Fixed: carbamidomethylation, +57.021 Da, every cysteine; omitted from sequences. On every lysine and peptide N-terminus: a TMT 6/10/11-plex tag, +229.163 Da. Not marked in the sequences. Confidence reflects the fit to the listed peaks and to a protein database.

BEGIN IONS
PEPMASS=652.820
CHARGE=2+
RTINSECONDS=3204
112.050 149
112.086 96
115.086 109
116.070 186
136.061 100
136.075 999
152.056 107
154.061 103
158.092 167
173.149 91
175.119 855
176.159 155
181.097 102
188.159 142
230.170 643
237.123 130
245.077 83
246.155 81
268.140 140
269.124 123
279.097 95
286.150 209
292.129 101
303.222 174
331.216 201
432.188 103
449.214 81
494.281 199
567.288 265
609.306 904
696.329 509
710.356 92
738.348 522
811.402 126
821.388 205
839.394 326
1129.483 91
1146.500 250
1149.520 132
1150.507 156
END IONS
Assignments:
175.119 y1 +R
567.288 y4 +TYQ
696.329 y5 +E
331.216 b1 +T
494.281 b2 +Y
609.306 b3 +D
738.348 b4 +E
839.394 b5 +T
158.092 y1-NH3
286.150 y2-NH3
449.214 y3-NH3
821.388 b5-H2O
303.222 a1
710.356 a4
811.402 a5
245.077 internal-DE
279.097 internal-YD
292.129 internal-YQ
112.086 immonium R-NH3
136.075 immonium Y
230.170 tag ion
Peptide matches: {"TYDETYQR": "99%"}
Formula: C54[13C]4H86N13[15N]O20 | Cleavages seen: 6 of 7 | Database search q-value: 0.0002

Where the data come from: Organism of origin: Homo sapiens. The study asks how pancreatic cancer cells adapt to pharmacologic inhibition of the amino acid transporter LAT1. MIA PaCa-2 cells were treated with the LAT1 inhibitor JPH203, and a second experiment combined it with the AKT inhibitor MK-2206. Each experiment is one TMT-multiplexed set: the phosphoproteomics set was enriched by IMAC and run as several fractions, and the combination set was run as two runs. The protease used was trypsin. The instrument was Q Exactive.